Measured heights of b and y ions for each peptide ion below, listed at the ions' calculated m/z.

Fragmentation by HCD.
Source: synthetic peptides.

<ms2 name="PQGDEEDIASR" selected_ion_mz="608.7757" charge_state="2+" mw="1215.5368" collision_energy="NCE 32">
<Mz>1119.4912 991.4327 934.4113 819.3843 690.3417 561.2991 560.2493 446.2722 398.1670 333.1881 283.1401 262.1510 226.1186 175.1190</Mz>
<abundance>285 999 97 210 136 121 73 285 82 136 126 93 656 181</abundance>
<annotation>"y10+" "y9+" "y8+" "y7+" "y6+" "y5+" "y10++" "y4+" "b4+" "y3+" "b3+" "y2+" "b2+" "y1+"</annotation>
</ms2>

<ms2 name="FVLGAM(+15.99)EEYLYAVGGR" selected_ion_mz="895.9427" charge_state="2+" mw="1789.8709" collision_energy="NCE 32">
<Mz>1544.7413 1431.6573 1374.6359 1303.5988 1156.5634 1027.5208 898.4781 822.4085 772.8743 764.3647 735.4148 652.3030 622.3307 488.2867 459.2674 417.2496 388.2303 360.2282 289.1619 247.1441 232.1404 175.1190</Mz>
<abundance>143 308 86 174 473 517 618 74 151 46 422 32 659 70 569 70 307 80 840 999 76 149</abundance>
<annotation>"y14+" "y13+" "y12+" "y11+" "y10+" "y9+" "y8+" "y15++" "y14++" "b7+" "y7+" "y11++" "y6+" "b5+" "y5+" "b4+" "y4+" "b3+" "y3+" "b2+" "y2+" "y1+"</annotation>
</ms2>

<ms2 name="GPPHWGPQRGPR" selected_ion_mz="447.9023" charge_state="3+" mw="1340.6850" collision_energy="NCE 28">
<Mz>632.2939 594.3127 575.2725 545.7863 477.2568 389.1932 384.2172 355.7065 329.1932 272.1717 252.1343 175.1190 155.0815</Mz>
<abundance>8 999 11 169 115 21 57 6 7 14 11 16 118</abundance>
<annotation>"b6+" "y10++" "b5+" "y9++" "y8++" "b4+" "y7++" "y6++" "y3+" "y2+" "b3+" "y1+" "b2+"</annotation>
</ms2>

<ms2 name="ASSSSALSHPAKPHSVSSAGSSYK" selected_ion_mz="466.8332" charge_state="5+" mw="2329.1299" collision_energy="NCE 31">
<Mz>1206.5750 972.4633 820.4130 816.4105 786.3629 772.8944 751.8835 723.3602 699.3308 695.6835 679.8442 666.6729 637.6622 613.9831 612.2988 604.2937 603.7911 576.2885 547.2778 541.2617 501.5914 484.2402 397.2082 333.1405 310.1761 306.6530 271.1345 246.1084 242.6237 199.1077 159.0764 147.1128</Mz>
<abundance>22 32 36 41 77 68 218 40 68 136 46 180 98 70 122 29 60 67 67 999 52 323 430 26 239 31 64 36 148 52 466 248</abundance>
<annotation>"y12+" "y10+" "y16++" "b17++" "y8+" "b16++" "y15++" "b15++" "y7+" "y21+++" "b14++" "y20+++" "y19+++" "y18+++" "y6+" "b7+" "y12++" "y17+++" "y16+++" "y5+" "y15+++" "y4+" "y3+" "b4+" "y2+" "y6++" "y5++" "b3+" "y4++" "y3++" "b2+" "y1+"</annotation>
</ms2>

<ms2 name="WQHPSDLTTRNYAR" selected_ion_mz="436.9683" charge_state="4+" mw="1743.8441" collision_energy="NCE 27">
<Mz>751.3158 715.8604 647.3309 598.8046 555.2885 523.2623 520.2622 497.7751 477.5760 452.2041 441.2330 432.7036 431.8897 409.2194 390.7092 340.1854 315.1452 294.4911 246.1561 175.1190</Mz>
<abundance>3 13 999 342 193 20 44 220 56 66 167 487 579 5 38 8 8 3 9 37</abundance>
<annotation>"b6+" "y12++" "y11++" "y10++" "y9++" "y4+" "y13+++" "y8++" "y12+++" "b3+" "y7++" "b7++" "y11+++" "y3+" "y6++" "y5++" "b2+" "y7+++" "y2+" "y1+"</annotation>
</ms2>

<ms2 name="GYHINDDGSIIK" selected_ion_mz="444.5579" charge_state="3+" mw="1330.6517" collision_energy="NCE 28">
<Mz>959.3854 747.3883 700.3049 632.3614 585.2780 556.2908 517.3344 471.2350 460.3130 408.1696 373.2809 358.1510 350.6561 293.1426 260.1969 259.1708 230.6601 147.1128</Mz>
<abundance>53 195 279 365 234 51 999 232 246 91 329 407 182 74 556 32 61 643</abundance>
<annotation>"b9+" "y7+" "b6+" "y6+" "b5+" "y10++" "y5+" "b4+" "y4+" "b7++" "y3+" "b3+" "b6++" "b5++" "y2+" "y5++" "y4++" "y1+"</annotation>
</ms2>

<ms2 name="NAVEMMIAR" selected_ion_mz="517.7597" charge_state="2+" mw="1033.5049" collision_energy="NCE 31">
<Mz>920.4692 849.4321 750.3637 621.3211 490.2806 414.1983 359.2401 285.1557 246.1561 186.0873 175.1190</Mz>
<abundance>47 712 999 392 169 36 75 291 76 344 215</abundance>
<annotation>"y8+" "y7+" "y6+" "y5+" "y4+" "b4+" "y3+" "b3+" "y2+" "b2+" "y1+"</annotation>
</ms2>

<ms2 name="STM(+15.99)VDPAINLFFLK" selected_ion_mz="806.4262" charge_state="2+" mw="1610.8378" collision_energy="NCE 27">
<Mz>1465.7396 1423.7654 1352.6555 1276.7300 1205.5870 1177.6616 1062.6346 1058.5187 965.5818 945.4346 894.5447 831.3917 781.4607 762.9102 718.3076 712.3864 667.4178 647.2705 589.3344 554.3337 550.2177 531.8209 435.1908 407.2653 336.1224 260.1969 189.0870 147.1128</Mz>
<abundance>1 20 3 214 7 460 999 14 37 6 63 28 131 14 24 74 38 5 16 89 243 42 147 90 401 51 34 41</abundance>
<annotation>"b13+" "y12+" "b12+" "y11+" "b11+" "y10+" "y9+" "b10+" "y8+" "b9+" "y7+" "b8+" "y6+" "y13++" "b7+" "y12++" "y5+" "b6+" "y10++" "y4+" "b5+" "y9++" "b4+" "y3+" "b3+" "y2+" "b2+" "y1+"</annotation>
</ms2>

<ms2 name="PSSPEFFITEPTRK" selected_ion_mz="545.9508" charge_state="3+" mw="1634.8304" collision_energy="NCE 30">
<Mz>1138.6255 991.5571 905.4404 844.4887 792.3563 769.8961 745.3698 731.4046 726.3801 682.8641 645.2878 634.3377 630.3569 569.8164 501.3144 498.2195 496.2822 422.7480 404.2616 369.1768 366.2060 315.6821 272.1241 251.1608 185.0921 147.1128</Mz>
<abundance>37 96 40 229 393 201 28 999 206 306 457 79 320 58 838 199 62 84 20 16 115 17 59 118 165 124</abundance>
<annotation>"y9+" "y8+" "b8+" "y7+" "b7+" "y13++" "b13++" "y6+" "y12++" "y11++" "b6+" "y10++" "y5+" "y9++" "y4+" "b5+" "y8++" "y7++" "y3+" "b4+" "y6++" "y5++" "b3+" "y4++" "b2+" "y1+"</annotation>
</ms2>

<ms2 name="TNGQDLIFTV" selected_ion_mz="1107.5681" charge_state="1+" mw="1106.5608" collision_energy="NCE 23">
<Mz>990.4891 892.4775 889.4414 742.3730 629.2889 516.2049 401.1779</Mz>
<abundance>361 54 529 999 420 82 56</abundance>
<annotation>"b9+" "y8+" "b8+" "b7+" "b6+" "b5+" "b4+"</annotation>
</ms2>

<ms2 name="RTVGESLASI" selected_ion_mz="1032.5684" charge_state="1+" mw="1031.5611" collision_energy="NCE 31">
<Mz>901.4738 814.4418 743.4046 630.3206 543.2885 357.2245</Mz>
<abundance>613 244 175 271 999 157</abundance>
<annotation>"b9+" "b8+" "b7+" "b6+" "b5+" "b3+"</annotation>
</ms2>